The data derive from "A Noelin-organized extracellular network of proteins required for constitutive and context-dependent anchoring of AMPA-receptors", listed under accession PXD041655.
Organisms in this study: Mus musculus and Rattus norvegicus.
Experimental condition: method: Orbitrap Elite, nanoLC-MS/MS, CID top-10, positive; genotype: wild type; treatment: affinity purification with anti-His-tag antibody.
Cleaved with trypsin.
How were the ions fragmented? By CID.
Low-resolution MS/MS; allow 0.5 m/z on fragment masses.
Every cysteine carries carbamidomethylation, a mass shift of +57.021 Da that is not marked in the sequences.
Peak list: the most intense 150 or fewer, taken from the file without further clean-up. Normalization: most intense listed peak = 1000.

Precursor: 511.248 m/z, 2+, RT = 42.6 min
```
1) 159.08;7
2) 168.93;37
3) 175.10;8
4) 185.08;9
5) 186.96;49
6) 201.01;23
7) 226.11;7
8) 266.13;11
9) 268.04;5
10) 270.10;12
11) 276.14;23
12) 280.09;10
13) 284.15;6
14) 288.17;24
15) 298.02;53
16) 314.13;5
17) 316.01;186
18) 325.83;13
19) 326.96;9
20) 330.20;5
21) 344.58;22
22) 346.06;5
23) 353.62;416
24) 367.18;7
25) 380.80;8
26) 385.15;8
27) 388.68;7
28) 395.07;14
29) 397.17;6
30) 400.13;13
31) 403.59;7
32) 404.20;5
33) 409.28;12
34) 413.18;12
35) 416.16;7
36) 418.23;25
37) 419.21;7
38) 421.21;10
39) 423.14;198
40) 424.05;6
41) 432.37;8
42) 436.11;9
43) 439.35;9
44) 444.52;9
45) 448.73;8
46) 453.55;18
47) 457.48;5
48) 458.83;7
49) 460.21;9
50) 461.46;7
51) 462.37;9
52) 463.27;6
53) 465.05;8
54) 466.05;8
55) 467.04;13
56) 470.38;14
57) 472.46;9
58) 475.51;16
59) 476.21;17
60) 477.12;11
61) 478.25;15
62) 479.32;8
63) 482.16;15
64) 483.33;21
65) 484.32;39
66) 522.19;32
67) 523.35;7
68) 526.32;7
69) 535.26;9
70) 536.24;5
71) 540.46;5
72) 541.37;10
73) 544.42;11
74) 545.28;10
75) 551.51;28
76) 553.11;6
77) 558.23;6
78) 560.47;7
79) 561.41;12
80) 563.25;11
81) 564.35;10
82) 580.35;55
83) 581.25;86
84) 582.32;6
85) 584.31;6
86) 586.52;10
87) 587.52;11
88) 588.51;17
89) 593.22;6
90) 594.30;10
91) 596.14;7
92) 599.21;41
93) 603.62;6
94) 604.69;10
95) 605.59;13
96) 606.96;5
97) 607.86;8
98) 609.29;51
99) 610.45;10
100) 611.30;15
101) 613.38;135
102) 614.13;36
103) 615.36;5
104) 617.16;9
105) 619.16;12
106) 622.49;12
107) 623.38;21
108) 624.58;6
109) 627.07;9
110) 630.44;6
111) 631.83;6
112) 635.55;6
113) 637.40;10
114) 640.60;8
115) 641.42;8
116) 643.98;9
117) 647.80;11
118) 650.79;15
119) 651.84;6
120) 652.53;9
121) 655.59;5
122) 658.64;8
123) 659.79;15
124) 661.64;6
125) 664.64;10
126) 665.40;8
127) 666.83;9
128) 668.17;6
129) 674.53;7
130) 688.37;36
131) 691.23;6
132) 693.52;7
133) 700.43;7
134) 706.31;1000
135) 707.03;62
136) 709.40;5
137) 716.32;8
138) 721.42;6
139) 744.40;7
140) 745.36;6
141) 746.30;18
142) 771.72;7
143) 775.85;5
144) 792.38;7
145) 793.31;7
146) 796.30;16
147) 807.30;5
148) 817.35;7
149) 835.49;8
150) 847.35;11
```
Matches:
- S[+27.9949]AEPSVFTR - tentative
- [+27.9949]-SAEPSVFTR - tentative
The peaks do not settle the modification site.
Observed mass: 1020.481 Da
Identified fragments, assuming the first:
| m/z | ion |
|---|---|
| 168.93 | b2-H2O |
| 186.96 | b2 |
| 276.14 | y2 |
| 288.17 | a3 |
| 298.02 | b3-H2O |
| 316.01 | b3 |
| 344.58 | y6-H2O++ |
| 353.62 | y6++ |
| 418.23 | y7++ |
| 423.14 | y3 |
| 424.05 | y3 M+1 |
| 522.19 | y4 |
| 523.35 | y4 M+1 |
| 581.25 | b6-H2O |
| 582.32 | b6-H2O M+1 |
| 599.21 | b6 |
| 609.29 | y5 |
| 610.45 | y5 M+1 |
| 688.37 | y6-H2O |
| 706.31 | y6 |